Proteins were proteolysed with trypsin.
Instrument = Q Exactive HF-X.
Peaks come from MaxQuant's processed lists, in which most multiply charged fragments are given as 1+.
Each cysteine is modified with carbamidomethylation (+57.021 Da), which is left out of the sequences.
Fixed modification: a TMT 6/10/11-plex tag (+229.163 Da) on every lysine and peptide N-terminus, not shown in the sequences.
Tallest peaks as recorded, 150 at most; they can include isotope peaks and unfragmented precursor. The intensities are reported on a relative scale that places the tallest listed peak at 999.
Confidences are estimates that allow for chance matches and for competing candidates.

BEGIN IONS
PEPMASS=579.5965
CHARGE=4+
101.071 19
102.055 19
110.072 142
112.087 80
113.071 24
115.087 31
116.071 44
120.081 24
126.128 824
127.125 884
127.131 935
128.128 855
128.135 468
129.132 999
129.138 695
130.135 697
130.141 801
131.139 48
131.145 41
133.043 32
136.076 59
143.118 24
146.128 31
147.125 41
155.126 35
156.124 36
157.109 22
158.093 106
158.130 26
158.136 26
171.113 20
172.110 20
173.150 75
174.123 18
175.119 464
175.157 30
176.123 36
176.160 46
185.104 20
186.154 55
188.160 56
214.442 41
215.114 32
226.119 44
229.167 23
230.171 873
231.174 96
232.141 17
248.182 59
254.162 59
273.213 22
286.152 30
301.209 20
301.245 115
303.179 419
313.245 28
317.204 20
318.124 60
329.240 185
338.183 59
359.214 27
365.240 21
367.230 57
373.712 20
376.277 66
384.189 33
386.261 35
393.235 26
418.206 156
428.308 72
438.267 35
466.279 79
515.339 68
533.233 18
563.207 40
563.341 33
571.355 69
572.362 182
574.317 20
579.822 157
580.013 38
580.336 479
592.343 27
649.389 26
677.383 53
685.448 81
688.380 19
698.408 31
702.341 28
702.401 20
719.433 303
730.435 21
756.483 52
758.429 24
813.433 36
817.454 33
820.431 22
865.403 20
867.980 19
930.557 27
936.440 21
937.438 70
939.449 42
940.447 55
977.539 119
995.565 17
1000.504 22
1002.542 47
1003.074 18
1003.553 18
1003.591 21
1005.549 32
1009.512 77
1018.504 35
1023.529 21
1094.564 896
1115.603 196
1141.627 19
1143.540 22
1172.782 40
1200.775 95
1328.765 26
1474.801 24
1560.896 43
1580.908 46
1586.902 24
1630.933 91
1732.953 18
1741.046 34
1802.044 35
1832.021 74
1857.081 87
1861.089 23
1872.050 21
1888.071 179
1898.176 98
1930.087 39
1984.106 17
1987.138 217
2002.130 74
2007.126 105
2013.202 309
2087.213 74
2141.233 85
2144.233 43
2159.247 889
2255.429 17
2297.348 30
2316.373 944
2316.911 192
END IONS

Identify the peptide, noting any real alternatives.
1. VVSGIASKPKQDDAGR, probability 99%

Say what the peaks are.
imm(Q) 101.07
imm(R-NH3) 112.09
tag reporter 126.13
tag reporter 127.13
tag reporter 127.13
tag reporter 128.13
tag reporter 128.14
tag reporter 129.13
tag reporter 129.14
tag reporter 130.14
tag reporter 130.14
tag reporter 131.14
tag reporter 131.15
y1-H2O 157.11
y1-NH3 158.09
y1 175.12
y1 isotope 176.12
y2-NH3 215.11
intact tag 230.17
intact tag isotope 231.17
y2 232.14
y3-NH3 286.15
a1 301.25
y3 303.18
b1 329.24
y4 418.21
b2 428.31
b3 515.34
y5 533.23
b4 572.36
b5 685.45
PKQD internal 698.41
b6 756.48
PKQDD internal 813.43
y8 1115.60
a8 1172.78
b8 1200.78
y11 1630.93
y14 1888.07
b12 1898.18
y15 1987.14
b13 2013.20

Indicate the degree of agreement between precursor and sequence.
The calculated value is m/z 579.5967, and the resulting error is -0.4 ppm.